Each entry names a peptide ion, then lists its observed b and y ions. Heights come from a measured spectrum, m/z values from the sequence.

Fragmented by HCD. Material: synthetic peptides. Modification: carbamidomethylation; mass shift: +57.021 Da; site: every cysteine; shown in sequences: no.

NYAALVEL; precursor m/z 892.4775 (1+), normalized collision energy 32
261.145 (4) (y2+)
278.114 (68) (b2+)
349.151 (100) (b3+)
360.213 (3) (y3+)
420.188 (99) (b4+)
533.272 (35) (b5+)
632.340 (9) (b6+)
761.383 (2) (b7+)

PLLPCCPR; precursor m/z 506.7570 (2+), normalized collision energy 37
175.119 (2) (y1+)
211.144 (59) (b2+)
272.172 (5) (y2+)
324.228 (3) (b3+)
345.147 (12) (y5++)
432.202 (4) (y3+)
592.233 (9) (y4+)
689.286 (100) (y5+)
802.370 (32) (y6+)
915.454 (13) (y7+)

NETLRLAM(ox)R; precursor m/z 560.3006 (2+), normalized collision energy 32
175.119 (100) (y1+)
244.093 (100) (b2+)
438.758 (100) (y7++)
506.276 (50) (y4+)

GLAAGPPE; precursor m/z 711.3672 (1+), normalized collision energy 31
171.113 (2) (b2+)
242.150 (6) (b3+)
245.113 (20) (y2+)
342.166 (100) (y3+)
370.208 (3) (b5+)
399.187 (24) (y4+)
467.261 (5) (b6+)
470.225 (4) (y5+)
541.262 (2) (y6+)

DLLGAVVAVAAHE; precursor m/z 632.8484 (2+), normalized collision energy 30
229.118 (97) (b2+)
285.119 (39) (y2+)
342.202 (18) (b3+)
356.156 (22) (y3+)
399.224 (19) (b4+)
427.194 (29) (y4+)
470.261 (37) (b5+)
526.262 (24) (y5+)
569.329 (17) (b6+)
597.299 (54) (y6+)
668.398 (6) (b7+)
696.367 (76) (y7+)
739.435 (4) (b8+)
795.436 (55) (y8+)
866.473 (22) (y9+)
923.495 (100) (y10+)
1036.579 (23) (y11+)

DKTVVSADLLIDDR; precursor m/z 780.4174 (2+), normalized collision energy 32
175.119 (24) (y1+)
244.129 (36) (b2+)
290.146 (45) (y2+)
345.177 (25) (b3+)
405.173 (8) (y3+)
444.245 (21) (b4+)
518.257 (8) (y4+)
543.314 (10) (b5+)
630.346 (3) (b6+)
631.341 (9) (y5+)
701.383 (2) (b7+)
722.904 (4) (y13++)
744.425 (32) (y6+)
816.410 (2) (b8+)
859.452 (18) (y7+)
929.494 (1) (b9+)
930.489 (24) (y8+)
1017.521 (100) (y9+)
1042.578 (2) (b10+)
1116.589 (87) (y10+)
1215.658 (38) (y11+)
1270.689 (2) (b12+)
1316.706 (43) (y12+)

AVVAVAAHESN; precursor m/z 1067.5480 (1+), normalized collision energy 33
171.113 (19) (b2+)
270.181 (61) (b3+)
341.218 (100) (b4+)
440.287 (37) (b5+)
486.194 (92) (y4+)
511.324 (45) (b6+)
557.231 (35) (y5+)
582.361 (28) (b7+)
628.269 (32) (y6+)
719.420 (31) (b8+)
727.337 (9) (y7+)
798.374 (8) (y8+)
848.462 (43) (b9+)
935.495 (12) (b10+)

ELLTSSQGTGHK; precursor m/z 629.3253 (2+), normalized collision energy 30
147.113 (16) (y1+)
243.134 (69) (b2+)
341.193 (4) (y3+)
356.218 (12) (b3+)
451.720 (17) (y9++)
457.266 (3) (b4+)
499.262 (29) (y5+)
508.262 (34) (y10++)
564.804 (5) (y11++)
627.321 (9) (y6+)
714.353 (31) (y7+)
801.385 (71) (y8+)
902.433 (100) (y9+)
1015.517 (44) (y10+)

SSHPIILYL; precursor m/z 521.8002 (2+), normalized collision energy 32
132.102 (54) (y1+)
295.165 (58) (y2+)
312.130 (46) (b3+)
318.179 (1) (b6++)
374.721 (2) (b7++)
409.183 (10) (b4+)
522.267 (44) (b5+)
635.351 (100) (b6+)
748.435 (85) (b7+)
911.499 (14) (b8+)